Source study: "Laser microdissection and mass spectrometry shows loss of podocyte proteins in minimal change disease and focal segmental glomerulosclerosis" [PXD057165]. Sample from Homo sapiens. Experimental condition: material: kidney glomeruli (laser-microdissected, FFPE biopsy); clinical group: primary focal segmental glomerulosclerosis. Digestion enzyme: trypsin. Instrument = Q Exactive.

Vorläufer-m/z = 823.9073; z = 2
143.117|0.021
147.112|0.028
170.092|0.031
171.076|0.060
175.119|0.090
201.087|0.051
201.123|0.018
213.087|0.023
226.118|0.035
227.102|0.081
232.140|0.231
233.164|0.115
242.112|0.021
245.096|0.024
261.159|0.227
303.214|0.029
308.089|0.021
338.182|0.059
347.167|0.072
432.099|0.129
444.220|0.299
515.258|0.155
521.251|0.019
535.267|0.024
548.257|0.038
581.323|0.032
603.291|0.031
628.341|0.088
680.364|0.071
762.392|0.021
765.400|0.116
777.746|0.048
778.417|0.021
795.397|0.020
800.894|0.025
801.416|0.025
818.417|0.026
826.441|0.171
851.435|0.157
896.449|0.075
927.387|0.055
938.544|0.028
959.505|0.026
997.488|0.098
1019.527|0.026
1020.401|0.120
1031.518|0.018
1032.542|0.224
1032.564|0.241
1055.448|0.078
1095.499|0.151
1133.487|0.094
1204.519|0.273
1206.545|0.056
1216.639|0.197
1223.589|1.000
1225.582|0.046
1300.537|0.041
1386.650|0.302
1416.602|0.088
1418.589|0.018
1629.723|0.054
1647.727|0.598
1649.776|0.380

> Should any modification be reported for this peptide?
No reportable modification.

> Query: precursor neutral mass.
Mass (neutral) 1645.800 Da, computed as (m/z − 1.00728) × 2.

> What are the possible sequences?
IFYPETTDVYDRK
Estimated probability: 0.99
Other contenders: n/a

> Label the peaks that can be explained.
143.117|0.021 ?
147.112|0.028 y1
170.092|0.031 ?
171.076|0.060 ?
175.119|0.090 ?
201.087|0.051 ?
201.123|0.018 ?
213.087|0.023 ?
226.118|0.035 ?
227.102|0.081 ?
232.140|0.231 ?
233.164|0.115 a2
242.112|0.021 ?
245.096|0.024 ?
261.159|0.227 b2
303.214|0.029 y2
308.089|0.021 ?
338.182|0.059 ?
347.167|0.072 ?
432.099|0.129 ?
444.220|0.299 ?
515.258|0.155 ?
521.251|0.019 ?
535.267|0.024 ?
548.257|0.038 ?
581.323|0.032 ?
603.291|0.031 y10-H2O^2+
628.341|0.088 ?
680.364|0.071 y5
762.392|0.021 ?
765.400|0.116 ?
777.746|0.048 ?
778.417|0.021 ?
795.397|0.020 y6
800.894|0.025 ?
801.416|0.025 ?
818.417|0.026 ?
826.441|0.171 ?
851.435|0.157 ?
896.449|0.075 y7
927.387|0.055 ?
938.544|0.028 ?
959.505|0.026 ?
997.488|0.098 y8
1019.527|0.026 ?
1020.401|0.120 ?
1031.518|0.018 ?
1032.542|0.224 ?
1032.564|0.241 ?
1055.448|0.078 ?
1095.499|0.151 ?
1133.487|0.094 ?
1204.519|0.273 ?
1206.545|0.056 y10-NH3
1216.639|0.197 ?
1223.589|1.000 y10
1225.582|0.046 ?
1300.537|0.041 ?
1386.650|0.302 y11
1416.602|0.088 ?
1418.589|0.018 ?
1629.723|0.054 ?
1647.727|0.598 ?
1649.776|0.380 ?

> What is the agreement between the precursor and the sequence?
theoretical_mz=823.9067; error=+0.8 ppm.

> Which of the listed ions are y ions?
y1, y2, y5, y6, y7, y8, y10 and y11.

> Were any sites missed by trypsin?
Missed cleavages: 1; C-terminal to R12.

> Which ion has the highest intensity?
m/z: 1223.589 | Ion: y10 | Description: the last 10 residues (PETTDVYDRK), charge 1+